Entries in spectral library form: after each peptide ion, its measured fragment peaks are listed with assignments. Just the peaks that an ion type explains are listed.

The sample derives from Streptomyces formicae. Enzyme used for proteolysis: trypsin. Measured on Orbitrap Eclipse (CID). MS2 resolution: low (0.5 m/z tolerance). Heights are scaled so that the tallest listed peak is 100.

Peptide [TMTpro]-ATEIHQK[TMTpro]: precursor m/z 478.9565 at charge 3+
• 358.7; 59.2 <y3++>
• 415.2; 87.2 <y4++>
• 428.8; 78.3 <b5++>
• 433.3; 7.4 <y1-H2O+>
• 451.3; 62.2 <y1+>
• 452.3; 12.6 <y1+ isotope>
• 473.2; 57.8 <parent-H2O+++>
• 492.9; 44.8 <b6++>
• 561.3; 11.8 <y2-H2O+>
• 562.3; 21.5 <y2-NH3+>
• 563.3; 5.3 <y2-NH3+ isotope>
• 579.3; 78.1 <y2+>
• 580.3; 15.2 <y2+ isotope>
• 588.4; 4.4 <b3-H2O+>
• 606.3; 100.0 <b3+>
• 719.4; 69.9 <b4+>
• 720.5; 15.7 <b4+ isotope>
• 856.4; 5.7 <b5+>
Conf.: almost certain

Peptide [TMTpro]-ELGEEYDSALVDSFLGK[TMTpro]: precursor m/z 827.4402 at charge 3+
• 434.3; 2.3 <b1+>
• 451.3; 26.8 <y1+>
• 452.3; 4.9 <y1+ isotope>
• 508.4; 100.0 <y2+>
• 509.4; 21.7 <y2+ isotope>
• 621.5; 54.4 <y3+>
• 622.4; 17.2 <y3+ isotope>
• 640.8; 10.2 <b9-H2O++>
• 706.8; 24.1 <b10++>
• 733.4; 3.2 <b4+>
• 756.3; 51.0 <b11++>
• 768.5; 6.5 <y4+>
• 837.6; 3.5 <y5-H2O+>
• 855.5; 3.5 <y5+>
• 856.8; 10.9 <b13++>
• 921.5; 24.7 <b14-H2O++>
• 970.5; 8.2 <y6+>
• 971.5; 4.2 <y6+ isotope>
• 987.0; 32.2 <b15++>
• 1007.6; 2.4 <b6-H2O+>
• 1025.5; 3.6 <b6+>
• 1069.6; 2.6 <y7+>
• 1227.6; 2.3 <b8+>
• 1298.6; 4.7 <b9+>
• 1411.7; 5.8 <b10+>
• 1412.7; 5.3 <b10+ isotope>
• 1510.8; 3.9 <b11+>
• 1511.8; 2.8 <b11+ isotope>
Conf.: almost certain